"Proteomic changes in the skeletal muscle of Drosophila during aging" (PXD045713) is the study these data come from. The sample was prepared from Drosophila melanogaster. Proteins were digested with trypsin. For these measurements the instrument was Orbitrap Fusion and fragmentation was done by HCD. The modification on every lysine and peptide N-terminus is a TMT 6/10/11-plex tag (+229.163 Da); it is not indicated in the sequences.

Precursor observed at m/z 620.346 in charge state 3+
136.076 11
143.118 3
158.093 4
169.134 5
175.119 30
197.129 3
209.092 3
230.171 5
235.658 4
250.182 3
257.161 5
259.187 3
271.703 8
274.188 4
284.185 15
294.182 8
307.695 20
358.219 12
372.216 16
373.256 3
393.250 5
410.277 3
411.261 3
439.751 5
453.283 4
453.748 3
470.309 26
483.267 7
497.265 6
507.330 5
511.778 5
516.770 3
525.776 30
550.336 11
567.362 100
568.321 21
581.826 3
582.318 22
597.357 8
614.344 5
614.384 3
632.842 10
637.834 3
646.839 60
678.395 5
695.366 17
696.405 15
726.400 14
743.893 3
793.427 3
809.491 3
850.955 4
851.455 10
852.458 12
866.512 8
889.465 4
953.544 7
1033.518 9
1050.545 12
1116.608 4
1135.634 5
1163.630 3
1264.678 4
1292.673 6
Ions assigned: 175.119: y1 +R, 274.188: y2 +V, 373.256: y3 +V, 470.309: y4 +P, 235.658: y4++, 567.362: y5 +P, 284.185: y5++, 696.405: y6 +E, 809.491: y7 +I, 866.512: y8 +G, 953.544: y9 +S, 1116.608: y10 +Y, 250.182: b2++ +LR, 614.384: b3 +D, 307.695: b3++, 372.216: b4++ +E, 453.748: b5++ +Y, 497.265: b6++ +S, 1050.545: b7 +G, 525.776: b7++, 1163.630: b8 +I, 582.318: b8++, 1292.673: b9 +E, 646.839: b9++, 695.366: b10++ +P, 743.893: b11++ +P, 793.427: b12++ +V, 158.093: y1-NH3, 257.161: y2-NH3, 453.283: y4-NH3, 550.336: y5-NH3, 678.395: y6-H2O, 597.357: b3-NH3, 726.400: b4-NH3, 889.465: b5-NH3, 1033.518: b7-NH3, 516.770: b7-H2O++, 637.834: b9-H2O++, 1135.634: a8, 1264.678: a9, 614.344: parent-H2O+++, 169.134: internal-PV-CO, 197.129: internal-PV, 294.182: internal-PPV, 393.250: internal-PPVV, 136.076: immonium Y, 230.171: tag ion
Candidates:
* LRDEYSGIEPPVVR | 99%
PTMs: only the fixed ones
Formula: C80[13C]4H136N21[15N]O25
Calculated mass: 1858.0152 Da
Matched intensity: 82%
Species: Drosophila melanogaster
Measured neutral mass: 1858.016 Da
Residues whose order the peaks leave open: L1-R2